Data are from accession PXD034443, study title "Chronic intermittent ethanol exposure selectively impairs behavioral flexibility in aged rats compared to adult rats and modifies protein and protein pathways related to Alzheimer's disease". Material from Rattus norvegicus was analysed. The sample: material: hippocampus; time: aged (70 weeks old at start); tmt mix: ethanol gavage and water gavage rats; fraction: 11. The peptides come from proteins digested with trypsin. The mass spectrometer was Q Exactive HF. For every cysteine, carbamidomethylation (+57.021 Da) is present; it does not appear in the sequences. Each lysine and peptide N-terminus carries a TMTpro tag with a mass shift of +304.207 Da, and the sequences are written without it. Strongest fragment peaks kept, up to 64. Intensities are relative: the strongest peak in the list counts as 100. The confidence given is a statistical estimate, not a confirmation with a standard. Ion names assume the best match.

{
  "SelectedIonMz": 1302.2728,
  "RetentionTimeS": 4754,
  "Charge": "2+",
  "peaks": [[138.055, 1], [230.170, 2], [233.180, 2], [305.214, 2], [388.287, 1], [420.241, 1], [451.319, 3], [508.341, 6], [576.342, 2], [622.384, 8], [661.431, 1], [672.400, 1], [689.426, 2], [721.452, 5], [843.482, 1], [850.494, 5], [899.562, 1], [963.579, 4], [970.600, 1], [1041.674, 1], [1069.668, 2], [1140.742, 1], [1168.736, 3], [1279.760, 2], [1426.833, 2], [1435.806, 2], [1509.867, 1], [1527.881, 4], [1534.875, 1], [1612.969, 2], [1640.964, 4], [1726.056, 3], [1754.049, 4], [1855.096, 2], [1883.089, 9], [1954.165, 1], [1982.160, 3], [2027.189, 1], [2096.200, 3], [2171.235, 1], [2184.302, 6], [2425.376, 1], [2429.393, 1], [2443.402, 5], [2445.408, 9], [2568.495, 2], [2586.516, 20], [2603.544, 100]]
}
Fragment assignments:
305.214 → whole tag
420.241 → b1
451.319 → y1
508.341 → y2
576.342 → b2
622.384 → y3
661.431 → a3
672.400 → b3-NH3
689.426 → b3
721.452 → y4
850.494 → y5
899.562 → b5
963.579 → y6
970.600 → b6
1041.674 → a7
1069.668 → b7
1140.742 → a8
1168.736 → b8
1426.833 → b11
1435.806 → y11
1509.867 → b12-H2O
1527.881 → b12
1534.875 → y12
1612.969 → a13
1640.964 → b13
1726.056 → a14
1754.049 → b14
1855.096 → a15
1883.089 → b15
1954.165 → a16
1982.160 → b16
2096.200 → b17
2184.302 → y18
2603.544 → precursor
Best hit: DRLPLAVVGSNTIIEVNGK
Probability correct: 0.99
Matched intensity: 79%
Precursor neutral mass: 2602.531 Da
Order taken from the database: P4-L5, G9-N11